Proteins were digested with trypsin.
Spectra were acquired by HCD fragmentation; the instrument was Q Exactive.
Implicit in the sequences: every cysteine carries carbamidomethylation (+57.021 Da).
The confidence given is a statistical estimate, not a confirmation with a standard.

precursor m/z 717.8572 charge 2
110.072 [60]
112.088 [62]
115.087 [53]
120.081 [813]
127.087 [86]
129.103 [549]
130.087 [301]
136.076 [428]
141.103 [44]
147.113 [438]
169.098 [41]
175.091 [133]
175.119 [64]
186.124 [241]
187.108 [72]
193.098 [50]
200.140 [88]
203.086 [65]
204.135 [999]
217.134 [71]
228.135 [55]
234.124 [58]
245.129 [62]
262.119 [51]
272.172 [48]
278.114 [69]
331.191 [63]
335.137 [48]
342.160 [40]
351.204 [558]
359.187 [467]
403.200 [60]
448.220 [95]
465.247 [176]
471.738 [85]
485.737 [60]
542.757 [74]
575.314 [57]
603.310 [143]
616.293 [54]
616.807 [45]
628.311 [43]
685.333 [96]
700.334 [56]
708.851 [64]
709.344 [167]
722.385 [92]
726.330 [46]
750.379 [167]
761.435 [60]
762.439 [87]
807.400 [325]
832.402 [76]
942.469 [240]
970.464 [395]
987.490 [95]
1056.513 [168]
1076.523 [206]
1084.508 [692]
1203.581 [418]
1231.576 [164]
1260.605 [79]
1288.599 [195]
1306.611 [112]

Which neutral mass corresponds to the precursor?
(m/z − 1.00728) × 2 = 1433.700 Da.

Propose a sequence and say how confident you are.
{"AMRPFFGYNFGK": 0.99}

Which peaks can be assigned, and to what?
y1	147.113
y2	204.135
y3	351.204
y4	465.247
y5	628.311
y6	685.333
y7	832.402
y9	1076.523
b2	203.086
b3	359.187
b5	603.310
b6	750.379
b7	807.400
b8	970.464
b8++	485.737
b9	1084.508
b9++	542.757
b10	1231.576
b10++	616.293
b11	1288.599
y1-H2O	129.103
y1-NH3	130.087
y2-H2O	186.124
y2-NH3	187.108
y4-NH3	448.220
b3-NH3	342.160
a2	175.091
a3	331.191
a5	575.314
a6	722.385
a8	942.469
a9	1056.513
a10	1203.581
a11	1260.605
prec-H2O++	708.851
prec-NH3++	709.344
int(PF-CO)	217.134
int(NF-CO)	234.124
int(PF)	245.129
int(NF)	262.119
int(YN)	278.114
int(GYN)	335.137
int(PFFGYN)	726.330
immonium R-NH3	112.088
immonium F	120.081
immonium Y	136.076